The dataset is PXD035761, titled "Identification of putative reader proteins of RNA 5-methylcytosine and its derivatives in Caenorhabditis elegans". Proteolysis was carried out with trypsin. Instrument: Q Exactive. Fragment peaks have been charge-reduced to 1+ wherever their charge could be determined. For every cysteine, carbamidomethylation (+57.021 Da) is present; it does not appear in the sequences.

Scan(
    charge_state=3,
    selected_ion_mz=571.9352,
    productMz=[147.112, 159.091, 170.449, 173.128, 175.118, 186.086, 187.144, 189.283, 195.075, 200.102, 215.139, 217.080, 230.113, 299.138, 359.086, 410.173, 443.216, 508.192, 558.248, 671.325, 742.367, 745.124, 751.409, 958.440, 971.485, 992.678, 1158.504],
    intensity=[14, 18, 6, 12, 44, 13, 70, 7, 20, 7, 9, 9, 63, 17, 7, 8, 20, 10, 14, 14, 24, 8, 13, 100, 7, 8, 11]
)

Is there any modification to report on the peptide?
No.

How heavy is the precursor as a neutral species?
1712.784 Da, where the mass equals 3 times (m/z − 1.00728).

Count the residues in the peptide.
Its length is 14 residues.

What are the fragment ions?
{"y1": 175.12, "int(SE)": 217.08, "b2": 230.11, "y3": 443.22, "y4": 558.25, "y5": 671.33, "y6": 742.37, "y8": 958.44}

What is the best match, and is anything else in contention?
{"TQYYTVSEALDMHR": "99%"}